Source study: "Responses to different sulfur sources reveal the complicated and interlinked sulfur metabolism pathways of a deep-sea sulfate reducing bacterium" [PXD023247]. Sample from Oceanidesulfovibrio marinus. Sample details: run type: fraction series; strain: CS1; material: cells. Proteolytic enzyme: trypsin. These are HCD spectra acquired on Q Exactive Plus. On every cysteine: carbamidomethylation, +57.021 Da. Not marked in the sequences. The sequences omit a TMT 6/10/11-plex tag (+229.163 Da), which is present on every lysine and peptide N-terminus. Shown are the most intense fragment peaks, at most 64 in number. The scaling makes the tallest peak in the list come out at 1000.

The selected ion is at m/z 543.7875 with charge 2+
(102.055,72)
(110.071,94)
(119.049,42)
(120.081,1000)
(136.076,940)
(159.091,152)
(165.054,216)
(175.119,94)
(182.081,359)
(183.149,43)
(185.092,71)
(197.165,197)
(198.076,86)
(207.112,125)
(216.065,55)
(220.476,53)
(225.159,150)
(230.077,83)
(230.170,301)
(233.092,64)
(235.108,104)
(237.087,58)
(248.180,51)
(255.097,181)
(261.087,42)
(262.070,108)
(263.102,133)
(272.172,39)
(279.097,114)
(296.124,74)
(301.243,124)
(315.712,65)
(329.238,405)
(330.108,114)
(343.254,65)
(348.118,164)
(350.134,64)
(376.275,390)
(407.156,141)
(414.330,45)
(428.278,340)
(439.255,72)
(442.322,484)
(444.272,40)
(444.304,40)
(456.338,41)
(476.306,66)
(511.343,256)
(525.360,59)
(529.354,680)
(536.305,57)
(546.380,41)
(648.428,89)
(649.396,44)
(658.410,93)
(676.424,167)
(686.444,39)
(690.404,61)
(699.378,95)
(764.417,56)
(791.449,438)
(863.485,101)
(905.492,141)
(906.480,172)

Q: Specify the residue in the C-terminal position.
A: Tyrosine, Y.

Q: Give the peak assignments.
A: immonium F = 120.081; immonium Y = 136.076; y_1 = 182.081; internal SF-CO = 207.112; internal DN = 230.077; whole tag = 230.170; internal SF = 235.108; internal FD = 263.102; y_2-NH3 = 279.097; y_2 = 296.124; a_1 = 301.243; b_1 = 329.238; internal SFD = 350.134; a_2 = 414.330; b_2 = 442.322; b_3-H2O = 511.343; b_3 = 529.354; a_4 = 648.428; b_4-H2O = 658.410; b_4 = 676.424; b_5 = 791.449; b_6 = 905.492

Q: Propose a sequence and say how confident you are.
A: VISFDNY
Assignment confidence: 99%
Runners-up: none found

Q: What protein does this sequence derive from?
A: Hydrogenase iron-sulfur subunit (E8L03_09640, A0ABX6NEY9), residues 603 to 609 (not unique: other genes encoding it, 1).

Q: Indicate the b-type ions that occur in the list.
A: b1, b2, b3, b4, b5 and b6.

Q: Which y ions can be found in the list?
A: y1 and y2.

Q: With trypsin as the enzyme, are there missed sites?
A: Missed cleavages: none.